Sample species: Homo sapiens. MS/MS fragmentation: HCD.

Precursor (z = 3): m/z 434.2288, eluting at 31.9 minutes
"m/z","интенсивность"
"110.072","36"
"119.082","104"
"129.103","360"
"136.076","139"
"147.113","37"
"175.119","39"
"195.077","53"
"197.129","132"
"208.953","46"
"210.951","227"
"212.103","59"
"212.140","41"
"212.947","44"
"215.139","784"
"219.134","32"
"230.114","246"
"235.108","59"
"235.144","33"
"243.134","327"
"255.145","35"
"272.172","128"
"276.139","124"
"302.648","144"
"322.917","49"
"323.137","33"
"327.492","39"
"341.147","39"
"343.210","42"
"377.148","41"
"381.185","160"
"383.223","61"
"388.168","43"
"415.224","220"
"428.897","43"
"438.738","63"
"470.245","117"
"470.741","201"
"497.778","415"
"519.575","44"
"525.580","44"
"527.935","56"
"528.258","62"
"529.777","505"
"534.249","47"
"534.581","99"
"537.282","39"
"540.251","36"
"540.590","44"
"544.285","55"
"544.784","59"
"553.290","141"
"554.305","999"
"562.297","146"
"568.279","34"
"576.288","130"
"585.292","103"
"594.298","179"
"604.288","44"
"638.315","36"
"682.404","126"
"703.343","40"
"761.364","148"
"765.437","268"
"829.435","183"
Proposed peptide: LETQM(ox)KPNAPR
Posterior probability: 99%
Mods: oxidation on M5 | Elemental formula: C54H93N17O18S | Calculated mass: 1299.6605 Da | Matched intensity: 62% | Protein's organism: Homo sapiens | Observed mass: 1299.665 Da | Stretches of unproven order: T3-Q4, P7-N8
Identified fragments:
* 175.119 = y_1
* 272.172 = y_2
* 343.210 = y_3
* 554.305 = y_5
* 682.404 = y_6
* 829.435 = y_7
* 415.224 = y_7++
* 529.777 = y_9++
* 594.298 = y_10++
* 243.134 = b_2
* 255.145 = y_2-NH3
* 537.282 = y_5-NH3
* 765.437 = y_7-CH4SO
* 383.223 = y_7-CH4SO++
* 497.778 = y_9-CH4SO++
* 562.297 = y_10-CH4SO++
* 585.292 = y_10-H2O++
* 470.741 = b_8-H2O++
* 215.139 = a_2
* 212.103 = int. PN
* 230.114 = int. TQ
* 276.139 = int. M(ox)K
* 377.148 = int. TQM(ox)